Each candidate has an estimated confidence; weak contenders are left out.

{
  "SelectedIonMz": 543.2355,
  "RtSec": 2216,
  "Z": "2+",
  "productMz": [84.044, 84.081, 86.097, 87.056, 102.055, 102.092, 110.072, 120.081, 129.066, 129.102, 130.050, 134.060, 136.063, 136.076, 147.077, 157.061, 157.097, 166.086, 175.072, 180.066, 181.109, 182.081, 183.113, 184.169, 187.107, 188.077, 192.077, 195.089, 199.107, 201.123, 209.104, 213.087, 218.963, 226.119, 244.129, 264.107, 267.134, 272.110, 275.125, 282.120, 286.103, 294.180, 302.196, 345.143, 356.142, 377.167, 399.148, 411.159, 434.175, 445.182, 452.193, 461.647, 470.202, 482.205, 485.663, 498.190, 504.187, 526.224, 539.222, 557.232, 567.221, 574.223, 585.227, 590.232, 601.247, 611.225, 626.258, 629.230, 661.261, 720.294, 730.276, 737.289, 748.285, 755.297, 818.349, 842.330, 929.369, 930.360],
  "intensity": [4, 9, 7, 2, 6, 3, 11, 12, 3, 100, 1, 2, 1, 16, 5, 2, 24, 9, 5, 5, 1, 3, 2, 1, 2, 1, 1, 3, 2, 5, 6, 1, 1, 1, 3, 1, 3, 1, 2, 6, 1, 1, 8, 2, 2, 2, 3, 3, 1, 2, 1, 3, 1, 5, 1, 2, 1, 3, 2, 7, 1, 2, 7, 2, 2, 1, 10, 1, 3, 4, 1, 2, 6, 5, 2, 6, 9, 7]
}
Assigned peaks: Imm-E-H2O (84.044); Imm-E (102.055); Imm-H (110.072); a2 (129.102); Imm-Y (136.076); internal SS-CO (147.077); internal SS-H2O (157.061); b2 (157.097); internal SS (175.072); y1 (182.081); internal VS (187.107); internal GH (195.089); b3-H2O (226.119); b3 (244.129); internal SGH-H2O (264.107); internal SGH (282.120); y2 (345.143); internal ESGH (411.159); internal SGHY (445.182); y3 (482.205); y4 (539.222); y5 (626.258); y6-H2O (737.289); y6 (755.297); y7 (842.330); y8 (929.369)
Call: GVSSESGHYY
Estimated confidence: 0.90
Modifications: none
Monoisotopic mass: 1084.4462 Da
Precursor mass error: +9.5 ppm
Share of listed intensity explained: 59%
Source protein: Ubiquitin carboxyl-terminal hydrolase 35 (USP35, Q9P2H5)
Location: 855-864
Organism: Homo sapiens
Precursor neutral mass: 1084.456 Da
Residues the ladder does not order: G1-V2

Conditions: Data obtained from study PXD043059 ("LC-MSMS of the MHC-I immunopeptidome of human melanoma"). The material is from Homo sapiens. Recorded for this sample: extract: MHC class I immunoprecipitated peptides. Keep in mind that nobody digested this sample with a protease before measuring it. Instrument used: orbitrap.